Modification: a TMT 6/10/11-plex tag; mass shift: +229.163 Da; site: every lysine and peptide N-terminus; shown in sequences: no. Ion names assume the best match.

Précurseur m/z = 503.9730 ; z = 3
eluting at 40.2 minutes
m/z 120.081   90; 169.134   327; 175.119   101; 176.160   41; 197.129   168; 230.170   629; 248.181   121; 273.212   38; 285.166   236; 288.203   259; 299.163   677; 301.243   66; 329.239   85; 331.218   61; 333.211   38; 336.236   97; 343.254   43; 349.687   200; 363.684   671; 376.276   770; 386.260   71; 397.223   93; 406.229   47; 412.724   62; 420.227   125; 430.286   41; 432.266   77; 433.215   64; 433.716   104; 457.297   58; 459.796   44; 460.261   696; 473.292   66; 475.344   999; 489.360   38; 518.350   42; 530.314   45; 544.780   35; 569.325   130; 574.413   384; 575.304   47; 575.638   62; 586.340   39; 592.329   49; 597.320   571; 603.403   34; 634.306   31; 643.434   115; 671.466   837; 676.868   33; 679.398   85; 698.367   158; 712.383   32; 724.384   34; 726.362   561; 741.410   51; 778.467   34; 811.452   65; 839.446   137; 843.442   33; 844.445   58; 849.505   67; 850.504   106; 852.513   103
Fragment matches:
m/z 376.276: y1
m/z 475.344: y2
m/z 574.413: y3
m/z 671.466: y4
m/z 336.236: y4 2+
m/z 457.297: y6 2+
m/z 331.218: b1
m/z 460.261: b2
m/z 597.320: b3
m/z 299.163: b3 2+
m/z 726.362: b4
m/z 363.684: b4 2+
m/z 839.446: b5
m/z 420.227: b5 2+
m/z 432.266: a2
m/z 569.325: a3
m/z 698.367: a4
m/z 811.452: a5
m/z 169.134: internal-PV-CO
m/z 197.129: internal-PV
m/z 230.170: cleaved tag
Peptide call: TEHELPVVK
Reliability: 0.99
Calculated monoisotopic mass: 1508.8968 Da | Intensity explained: 73% | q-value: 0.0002 | Organism: Drosophila melanogaster | Order taken from the database: none

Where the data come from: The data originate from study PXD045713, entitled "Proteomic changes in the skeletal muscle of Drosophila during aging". Species sampled: Drosophila melanogaster. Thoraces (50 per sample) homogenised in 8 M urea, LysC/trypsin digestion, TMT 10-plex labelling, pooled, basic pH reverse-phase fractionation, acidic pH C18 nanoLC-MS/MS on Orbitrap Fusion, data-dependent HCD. Sample details: run type: fraction series; strain: w1118; material: thorax (skeletal muscle), male; mixed conditions: age 1 week and 8 weeks; fraction: 11. The protein sample was treated with trypsin for digestion. Fragmentation: HCD; instrument: Orbitrap Fusion.